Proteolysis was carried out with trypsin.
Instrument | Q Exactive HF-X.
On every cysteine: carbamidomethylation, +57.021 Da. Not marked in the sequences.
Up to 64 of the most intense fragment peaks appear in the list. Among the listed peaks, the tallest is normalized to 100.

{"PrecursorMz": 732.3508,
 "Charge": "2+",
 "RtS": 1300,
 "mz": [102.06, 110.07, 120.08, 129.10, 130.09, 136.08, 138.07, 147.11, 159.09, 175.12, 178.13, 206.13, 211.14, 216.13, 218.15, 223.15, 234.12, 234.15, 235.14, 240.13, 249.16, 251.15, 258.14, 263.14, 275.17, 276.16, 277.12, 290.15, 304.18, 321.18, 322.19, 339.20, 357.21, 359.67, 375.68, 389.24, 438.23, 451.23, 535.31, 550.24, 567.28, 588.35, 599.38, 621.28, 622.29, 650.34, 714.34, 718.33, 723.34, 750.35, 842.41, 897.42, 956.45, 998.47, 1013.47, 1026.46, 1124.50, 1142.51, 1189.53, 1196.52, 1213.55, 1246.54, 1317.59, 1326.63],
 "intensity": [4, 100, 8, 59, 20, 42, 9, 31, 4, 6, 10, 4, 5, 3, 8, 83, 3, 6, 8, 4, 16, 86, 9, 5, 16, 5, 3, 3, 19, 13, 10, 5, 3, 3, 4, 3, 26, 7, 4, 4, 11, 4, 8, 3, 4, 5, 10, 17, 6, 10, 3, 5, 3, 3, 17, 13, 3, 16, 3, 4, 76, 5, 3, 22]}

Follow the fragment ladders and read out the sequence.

The 2+ precursor ion, m/z 732.3508, has neutral mass 1462.687 Da.

y series, C-terminal residue first, counted from water plus a proton (19.018):
y1 147.11: +128.09 = K
y2 218.15: +71.04 = A
y3 275.17: +57.02 = G
y4 438.23: +163.06 = Y
y5 567.28: +129.05 = E
y6 714.34: +147.06 = F
y7 842.41: +128.07 = Q
y8 956.45: +114.04 = N
y9 1013.47: +57.02 = G
y10 1142.51: +129.04 = E
y11 1213.55: +71.04 = A
y12 1326.63: +113.08 = L/I
Difference between MH+ and the last y ion: 137.06 = H

b series read N-terminus first; origin at a proton (1.007):
b2 251.15: +250.14 = a gap that may be H + L/I (this step gives no order)
b3 322.19: +71.04 = A
b4 451.23: +129.04 = E
b6 622.29: +171.06 = a gap that may be G + N (this step gives no order)
b7 750.35: +128.06 = Q
b8 897.42: +147.07 = F
b9 1026.46: +129.04 = E
b10 1189.53: +163.07 = Y
b11 1246.54: +57.01 = G
b12 1317.59: +71.05 = A
MH+ less water exceeds the last b ion by 128.09, corresponding to K

HLAEGNQFEYGAK matches; calculated mass 1462.684 Da. Note that the steps do not separate L from I.

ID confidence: 0.99
Ions assigned: 110.07 is imm H, 251.15 is b2, 223.15 is a2, 1213.55 is y11, 129.10 is y1-H2O, 136.08 is imm Y, 147.11 is y1, 438.23 is y4, 1326.63 is y12, 130.09 is y1-NH3, 304.18 is b3-H2O, 1013.47 is y9, 1142.51 is y10, 275.17 is y3, 1026.46 is b9, 567.28 is y5, 750.35 is b7, 714.34 is y6, 322.19 is b3, 258.14 is y3-NH3, 120.08 is imm F, 218.15 is y2, 451.23 is b4, 723.34 is prec-H2O++, 897.42 is b8, 1246.54 is b11, 622.29 is b6, 1196.52 is y11-NH3, 375.68 is b7++, 102.06 is imm E, 842.41 is y7, 956.45 is y8, 1317.59 is b12, 1189.53 is b10, 998.47 is a9, 277.12 is FE internal, 1124.50 is y10-H2O